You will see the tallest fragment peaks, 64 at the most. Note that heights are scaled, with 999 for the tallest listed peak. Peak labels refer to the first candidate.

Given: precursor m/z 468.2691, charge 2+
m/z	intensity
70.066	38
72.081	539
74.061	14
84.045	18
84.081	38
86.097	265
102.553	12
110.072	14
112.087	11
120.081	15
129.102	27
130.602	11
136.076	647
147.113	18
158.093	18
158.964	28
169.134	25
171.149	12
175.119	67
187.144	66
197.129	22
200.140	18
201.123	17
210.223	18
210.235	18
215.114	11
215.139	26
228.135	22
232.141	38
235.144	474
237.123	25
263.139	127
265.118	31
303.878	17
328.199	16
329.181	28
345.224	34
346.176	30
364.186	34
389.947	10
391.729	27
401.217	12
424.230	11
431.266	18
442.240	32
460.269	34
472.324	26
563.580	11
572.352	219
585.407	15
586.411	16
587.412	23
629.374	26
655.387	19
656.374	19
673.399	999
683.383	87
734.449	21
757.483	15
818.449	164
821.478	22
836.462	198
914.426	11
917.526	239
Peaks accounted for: imm V 72.081, imm T 74.061, imm L/I 86.097, imm R-NH3 112.087, imm Y 136.076, y1-NH3+ 158.093, y1+ 175.119, int TI-CO 187.144, int TI-H2O 197.129, int IN-CO 200.140, y2-NH3+ 215.114, int TI 215.139, int IN 228.135, y2+ 232.141, a2+ 235.144, int YT-CO 237.123, b2+ 263.139, int YT 265.118, y3-NH3+ 328.199, int TIN 329.181, y3+ 345.224, b3-H2O+ 346.176, b3+ 364.186, y4-NH3+ 442.240, y5+ 572.352, y6-H2O+ 655.387, y6-NH3+ 656.374, y6+ 673.399, y7-H2O+ 818.449, y7+ 836.462
Leading candidate: VYTINLGR
Probability correct: 99%
Mods: none; Theoretical neutral mass: 934.5236 Da; Source protein: Large ribosomal subunit protein eL31 (rpl31e, A0A060HIG5); Measured neutral mass: 934.524 Da

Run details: Sample organism: Nitrososphaera viennensis EN76. Experimental condition: strain: EN76; material: membrane fraction; medium: freshwater medium with ammonium chloride and pyruvate; setting: continuous bioreactor culture; extract: n-dodecyl-beta-D-maltoside solubilised membrane proteins, gel bands. Proteins were cut into peptides with trypsin. Instrument = Q Exactive HF. These are deconvoluted peaks, so an ion of higher charge, the precursor included, can appear at its 1+ m/z.